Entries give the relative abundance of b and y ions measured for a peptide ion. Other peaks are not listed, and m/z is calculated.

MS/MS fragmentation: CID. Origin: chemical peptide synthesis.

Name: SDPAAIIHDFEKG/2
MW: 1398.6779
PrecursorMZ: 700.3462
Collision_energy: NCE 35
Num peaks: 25
204.1343 2 y2
333.1768 1 y3
371.1561 5 b4
423.2112 1 y7++
442.1932 11 b5
480.2453 8 y4
515.2719 4 y9++
550.7904 2 y10++
555.2773 10 b6
595.2722 13 y5
598.7828 3 b11++
599.3168 100 y11++
656.8303 5 y12++
662.8303 21 b12++
668.3614 12 b7
732.3311 24 y6
805.4203 8 b8
845.4152 39 y7
920.4472 8 b9
958.4993 25 y8
1029.5364 12 y9
1067.5156 6 b10
1100.5735 5 y10
1196.5582 22 b11
1197.6262 15 y11

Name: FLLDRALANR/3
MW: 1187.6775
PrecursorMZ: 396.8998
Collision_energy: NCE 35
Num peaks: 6
261.1598 10 b2
350.7143 1 y6++
360.1990 2 y3
408.2278 5 y7++
464.7698 100 y8++
521.3118 7 y9++

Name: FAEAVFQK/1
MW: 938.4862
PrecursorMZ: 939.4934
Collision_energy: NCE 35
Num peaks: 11
275.1714 5 y2
348.1554 13 b3
419.1925 34 b4
422.2398 100 y3
518.2609 48 b5
521.3082 45 y4
592.3453 65 y5
665.3293 45 b6
721.3879 47 y6
792.4250 6 y7
793.3879 36 b7

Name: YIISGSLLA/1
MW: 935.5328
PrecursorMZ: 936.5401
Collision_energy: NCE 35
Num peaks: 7
460.2766 1 y5
534.2922 2 b5
547.3086 8 y6
621.3243 13 b6
660.3926 5 y7
734.4083 54 b7
847.4924 100 b8

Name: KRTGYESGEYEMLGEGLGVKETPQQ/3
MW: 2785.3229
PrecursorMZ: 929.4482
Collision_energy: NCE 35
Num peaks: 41
372.1878 20 y3
473.2354 3 y4
586.2725 2 b10++
650.7938 3 b11++
678.3619 3 y13++
716.3141 9 b12++
730.3730 23 y6
735.3784 6 b6
772.8561 42 b13++
801.3669 11 b14++
808.4034 1 y15++
822.4105 2 b7
829.4414 12 y7
865.8881 51 b15++
879.4319 1 b8
886.4629 49 y8
889.9351 3 y16++
894.3989 21 b16++
950.9409 63 b17++
979.4517 21 b18++
982.9671 1 y18++
999.5469 8 y9
1008.4745 4 b9
1028.9858 55 b19++
1056.5684 19 y10
1093.0333 10 b20++
1157.5547 12 b21++
1171.5378 1 b10
1172.5361 2 y21++
1185.6110 7 y11
1201.0469 6 y22++
1208.0785 100 b22++
1242.6324 16 y12
1256.6049 5 b23++
1300.5804 3 b11
1320.6342 46 b24++
1329.6212 3 y24++
1355.7166 3 y13
1431.6208 2 b12
1486.7570 1 y14
1544.7050 2 b13